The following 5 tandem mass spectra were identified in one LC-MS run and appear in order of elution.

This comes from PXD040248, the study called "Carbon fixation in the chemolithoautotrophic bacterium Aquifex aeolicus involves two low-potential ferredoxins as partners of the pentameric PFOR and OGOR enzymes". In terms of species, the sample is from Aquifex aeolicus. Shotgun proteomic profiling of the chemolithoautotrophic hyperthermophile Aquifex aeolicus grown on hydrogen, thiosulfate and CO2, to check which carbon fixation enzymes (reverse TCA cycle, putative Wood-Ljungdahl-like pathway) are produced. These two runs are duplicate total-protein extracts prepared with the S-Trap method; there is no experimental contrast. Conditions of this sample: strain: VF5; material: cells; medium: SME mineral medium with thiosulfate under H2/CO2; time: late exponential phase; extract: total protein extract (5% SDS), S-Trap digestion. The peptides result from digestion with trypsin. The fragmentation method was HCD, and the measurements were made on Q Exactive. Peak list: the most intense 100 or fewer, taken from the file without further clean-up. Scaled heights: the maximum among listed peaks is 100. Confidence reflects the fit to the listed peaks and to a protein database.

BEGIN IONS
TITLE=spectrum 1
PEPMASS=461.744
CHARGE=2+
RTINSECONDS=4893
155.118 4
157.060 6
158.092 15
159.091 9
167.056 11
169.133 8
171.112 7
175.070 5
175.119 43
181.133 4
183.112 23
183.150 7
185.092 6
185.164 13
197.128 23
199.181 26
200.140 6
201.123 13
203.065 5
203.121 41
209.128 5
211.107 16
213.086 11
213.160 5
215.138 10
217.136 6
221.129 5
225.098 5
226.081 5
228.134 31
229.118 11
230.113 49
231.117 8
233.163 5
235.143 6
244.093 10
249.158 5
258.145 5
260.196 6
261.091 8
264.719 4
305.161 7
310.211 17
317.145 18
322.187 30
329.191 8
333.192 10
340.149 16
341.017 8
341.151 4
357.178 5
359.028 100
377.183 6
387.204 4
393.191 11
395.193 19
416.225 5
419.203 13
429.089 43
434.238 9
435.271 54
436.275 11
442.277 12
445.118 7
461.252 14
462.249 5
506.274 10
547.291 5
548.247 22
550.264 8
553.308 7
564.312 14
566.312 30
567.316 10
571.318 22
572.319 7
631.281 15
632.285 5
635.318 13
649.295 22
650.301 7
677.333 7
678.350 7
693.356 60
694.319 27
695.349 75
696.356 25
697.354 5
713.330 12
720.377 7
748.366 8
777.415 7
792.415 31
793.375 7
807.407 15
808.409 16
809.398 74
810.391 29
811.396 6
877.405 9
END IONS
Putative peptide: LNEMIFR (99%)
Share of listed intensity explained: 31%; Bonds covered: 6 of 6; Order not fixed by the main ion series: none
Peak identities: y1-17 (158.09), y1 (175.12), a2 (200.14), b2-17 (211.11), b2 (228.13), y2-17 (305.16), y2 (322.19), b3-17 (340.15), b3-17 iso1 (341.15), b3 (357.18), y3 (435.27), y3 iso1 (436.28), y4 (566.31), y4 iso1 (567.32), y5 (695.35), y5 iso1 (696.36), y5 iso2 (697.35), a6 (720.38), b6 (748.37), y6 (809.40)

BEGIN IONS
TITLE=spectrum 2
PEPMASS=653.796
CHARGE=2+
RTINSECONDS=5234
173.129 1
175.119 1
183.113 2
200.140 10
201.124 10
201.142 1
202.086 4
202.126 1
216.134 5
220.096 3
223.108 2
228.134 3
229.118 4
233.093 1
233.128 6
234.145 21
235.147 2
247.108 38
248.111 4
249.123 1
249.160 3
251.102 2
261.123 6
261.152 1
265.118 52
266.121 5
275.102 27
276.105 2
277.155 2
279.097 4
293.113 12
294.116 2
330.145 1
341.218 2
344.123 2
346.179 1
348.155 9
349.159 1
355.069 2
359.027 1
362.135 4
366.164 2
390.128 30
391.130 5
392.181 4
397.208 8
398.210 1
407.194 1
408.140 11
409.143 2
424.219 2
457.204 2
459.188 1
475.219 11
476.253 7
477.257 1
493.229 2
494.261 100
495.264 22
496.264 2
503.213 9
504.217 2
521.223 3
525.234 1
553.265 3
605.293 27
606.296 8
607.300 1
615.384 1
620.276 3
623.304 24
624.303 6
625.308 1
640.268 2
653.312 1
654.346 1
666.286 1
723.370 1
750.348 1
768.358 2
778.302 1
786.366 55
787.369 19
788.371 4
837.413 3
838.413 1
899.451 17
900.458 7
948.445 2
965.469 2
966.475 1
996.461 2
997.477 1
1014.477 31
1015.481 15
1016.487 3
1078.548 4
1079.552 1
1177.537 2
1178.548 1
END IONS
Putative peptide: EYDLYEPYSK (99%)
Share of listed intensity explained: 82%; Bonds covered: 8 of 9; Order not fixed by the main ion series: S9-K10
Peak identities: internal-DL-28 (201.12), internal-DL-28 iso1 (202.13), y2-18 (216.13), internal-YS-28 (223.11), internal-DL (229.12), internal-YS-18 (233.09), internal-PY-28 (233.13), y2 (234.15), y2 iso1 (235.15), internal-LY-28 (249.16), internal-YS (251.10), internal-PY (261.12), a2 (265.12), a2 iso1 (266.12), b2-18 (275.10), b2-18 iso1 (276.11), internal-LY (277.16), internal-YD (279.10), b2 (293.11), b2 iso1 (294.12), internal-PYS-18 (330.15), internal-PYS (348.16), internal-PYS iso1 (349.16), b3-18 (390.13), b3-18 iso1 (391.13), internal-YDL (392.18), y3 (397.21), y3 iso1 (398.21), b3 (408.14), b3 iso1 (409.14), y4-18 (476.25), y4-18 iso1 (477.26), a4 (493.23), y4 (494.26), y4 iso1 (495.26), y4 iso2 (496.26), b4-18 (503.21), b4-18 iso1 (504.22), b4 (521.22), y5-18 (605.29), y5-18 iso1 (606.30), y5-18 iso2 (607.30), y5 (623.30), y5 iso1 (624.30), y5 iso2 (625.31), y6-18 (768.36), y6 (786.37), y6 iso1 (787.37), y6 iso2 (788.37), y7 (899.45), y7 iso1 (900.46), y8-18 (996.46), y8 (1014.48), y8 iso1 (1015.48), y8 iso2 (1016.49), y9 (1177.54), y9 iso1 (1178.55)

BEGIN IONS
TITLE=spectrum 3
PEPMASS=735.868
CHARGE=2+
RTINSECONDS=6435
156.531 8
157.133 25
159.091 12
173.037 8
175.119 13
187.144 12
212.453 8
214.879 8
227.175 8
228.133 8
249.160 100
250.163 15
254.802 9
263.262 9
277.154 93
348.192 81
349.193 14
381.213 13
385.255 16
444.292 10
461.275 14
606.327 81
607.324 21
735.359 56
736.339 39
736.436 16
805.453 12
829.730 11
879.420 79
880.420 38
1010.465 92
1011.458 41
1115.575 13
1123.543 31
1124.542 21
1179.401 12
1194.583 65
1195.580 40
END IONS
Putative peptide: YIAIMGSEPQFSK (99%)
Share of listed intensity explained: 67%; Bonds covered: 6 of 12; Order not fixed by the main ion series: Y1-I2, G6-E8, P9-Q10, F11-K13
Peak identities: a2 (249.16), a2 iso1 (250.16), b2 (277.15), b3 (348.19), b3 iso1 (349.19), y3 (381.21), b4 (461.28), y5 (606.33), y8 (879.42), y8 iso1 (880.42), y9 (1010.47), y10 (1123.54), y10 iso1 (1124.54), y11 (1194.58), y11 iso1 (1195.58)

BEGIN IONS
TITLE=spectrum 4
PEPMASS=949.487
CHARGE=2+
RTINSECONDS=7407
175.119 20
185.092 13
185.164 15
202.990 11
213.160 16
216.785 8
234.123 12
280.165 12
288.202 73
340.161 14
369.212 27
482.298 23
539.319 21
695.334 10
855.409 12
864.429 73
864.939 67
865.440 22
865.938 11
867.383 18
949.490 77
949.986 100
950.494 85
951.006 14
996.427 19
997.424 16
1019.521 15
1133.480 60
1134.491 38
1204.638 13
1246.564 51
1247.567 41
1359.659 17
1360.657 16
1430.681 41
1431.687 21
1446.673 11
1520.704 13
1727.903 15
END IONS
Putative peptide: GIPSIAIIHEGDYEDIR (99%)
Share of listed intensity explained: 75%; Bonds covered: 10 of 16; Order not fixed by the main ion series: G1-I2, P3-I5, G11-D12, Y13-D15
Peak identities: y1 (175.12), internal-PS (185.09), y2 (288.20), internal-PSIA (369.21), internal-PSIAI (482.30), b6 (539.32), y5 (695.33), y15(2+) (864.43), y7 (867.38), parent(2+) (949.49), parent(2+) iso1 (949.99), parent(2+) iso2 (950.49), y8 (996.43), y8 iso1 (997.42), y9 (1133.48), y9 iso1 (1134.49), y10 (1246.56), y10 iso1 (1247.57), y11 (1359.66), y11 iso1 (1360.66), y12 (1430.68), y12 iso1 (1431.69)

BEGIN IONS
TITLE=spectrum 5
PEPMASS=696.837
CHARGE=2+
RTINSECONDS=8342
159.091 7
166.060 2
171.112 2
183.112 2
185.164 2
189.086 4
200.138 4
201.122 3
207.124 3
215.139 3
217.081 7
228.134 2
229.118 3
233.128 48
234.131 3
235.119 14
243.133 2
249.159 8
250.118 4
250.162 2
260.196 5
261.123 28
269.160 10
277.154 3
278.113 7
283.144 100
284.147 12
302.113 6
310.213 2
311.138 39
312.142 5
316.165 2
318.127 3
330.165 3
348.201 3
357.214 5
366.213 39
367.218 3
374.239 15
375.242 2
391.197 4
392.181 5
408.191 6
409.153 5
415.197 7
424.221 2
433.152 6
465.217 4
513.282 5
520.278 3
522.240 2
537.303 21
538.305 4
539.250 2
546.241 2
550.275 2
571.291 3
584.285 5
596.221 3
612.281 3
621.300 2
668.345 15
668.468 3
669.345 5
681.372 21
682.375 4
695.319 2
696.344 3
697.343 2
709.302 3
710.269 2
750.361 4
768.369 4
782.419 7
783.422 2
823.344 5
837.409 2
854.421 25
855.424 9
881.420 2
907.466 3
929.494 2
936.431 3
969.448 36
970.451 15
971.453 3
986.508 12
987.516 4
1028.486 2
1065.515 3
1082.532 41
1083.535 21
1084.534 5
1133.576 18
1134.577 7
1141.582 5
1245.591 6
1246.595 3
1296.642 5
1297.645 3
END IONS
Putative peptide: FYLDWMYNLK (99%)
Share of listed intensity explained: 58%; Bonds covered: 8 of 9; Order not fixed by the main ion series: L9-K10
Peak identities: immonium W (159.09), internal-NL-28 (200.14), internal-LD-28 (201.12), internal-NL (228.13), internal-LD (229.12), internal-YL-28 (249.16), internal-YN-28 (250.12), internal-YL-28 iso1 (250.16), y2 (260.20), internal-YL (277.15), internal-YN (278.11), a2 (283.14), a2 iso1 (284.15), internal-DW (302.11), b2 (311.14), b2 iso1 (312.14), internal-WM (318.13), y3-17 (357.21), y3 (374.24), y3 iso1 (375.24), internal-YNL (391.20), internal-YLD (392.18), internal-MYN (409.15), internal-LDW (415.20), b3 (424.22), internal-DWM (433.15), y4-17 (520.28), internal-MYNL (522.24), y4 (537.30), y4 iso1 (538.31), b4 (539.25), y5 (668.35), y5 iso1 (669.35), y6 (854.42), y6 iso1 (855.42), y7 (969.45), y7 iso1 (970.45), y7 iso2 (971.45), y8-17 (1065.52), y8 (1082.53), y8 iso1 (1083.54), y8 iso2 (1084.53), y9 (1245.59), y9 iso1 (1246.60)